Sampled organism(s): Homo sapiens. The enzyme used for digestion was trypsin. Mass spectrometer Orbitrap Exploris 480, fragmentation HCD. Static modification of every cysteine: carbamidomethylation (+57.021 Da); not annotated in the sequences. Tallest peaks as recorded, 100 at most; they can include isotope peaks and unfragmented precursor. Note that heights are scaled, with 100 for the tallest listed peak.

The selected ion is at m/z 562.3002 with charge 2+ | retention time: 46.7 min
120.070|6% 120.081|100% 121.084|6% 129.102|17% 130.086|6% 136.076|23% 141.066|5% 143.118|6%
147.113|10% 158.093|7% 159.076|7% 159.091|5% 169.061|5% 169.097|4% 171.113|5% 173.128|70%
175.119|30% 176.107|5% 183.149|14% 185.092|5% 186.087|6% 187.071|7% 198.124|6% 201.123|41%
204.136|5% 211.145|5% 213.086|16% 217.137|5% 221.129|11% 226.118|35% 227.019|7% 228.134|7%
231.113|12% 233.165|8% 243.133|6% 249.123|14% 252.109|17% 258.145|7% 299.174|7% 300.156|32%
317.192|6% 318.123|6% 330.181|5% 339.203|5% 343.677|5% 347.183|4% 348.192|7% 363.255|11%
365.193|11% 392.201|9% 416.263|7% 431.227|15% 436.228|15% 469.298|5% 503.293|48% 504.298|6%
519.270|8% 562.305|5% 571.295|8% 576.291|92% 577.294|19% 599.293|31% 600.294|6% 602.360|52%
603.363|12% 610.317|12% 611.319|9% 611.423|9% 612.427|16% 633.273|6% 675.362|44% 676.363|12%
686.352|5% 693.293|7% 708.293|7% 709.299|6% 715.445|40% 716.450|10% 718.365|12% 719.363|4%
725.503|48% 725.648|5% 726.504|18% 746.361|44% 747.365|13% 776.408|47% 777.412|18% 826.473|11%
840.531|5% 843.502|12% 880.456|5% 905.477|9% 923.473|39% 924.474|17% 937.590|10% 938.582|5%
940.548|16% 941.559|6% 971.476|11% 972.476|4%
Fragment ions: 120.081 [imm(F)], 121.084 [imm(F) M+1], 158.093 [y1-NH3], 173.128 [a2], 175.119 [y1], 201.123 [b2], 228.134 [int VGA], 258.145 [int TVG], 318.123 [y2-NH3], 330.181 [b3-H2O], 348.192 [b3], 431.227 [b4-H2O], 519.270 [y4], 576.291 [y5], 577.294 [y5 M+1], 675.362 [y6], 676.363 [y6 M+1], 776.408 [y7], 777.412 [y7 M+1], 923.473 [y8], 924.474 [y8 M+1]
Suggested sequence: SLFTVGALCR
Chance of being right: 0.99
Mass error: +0.3 ppm
Share of listed intensity explained: 39%
Bond coverage: 6 of 9
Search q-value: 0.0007
Protein: Nipped-B-like protein (NIPBL, Q6KC79)
Organism: Homo sapiens
Order taken from the database: S1-L2, A7-C9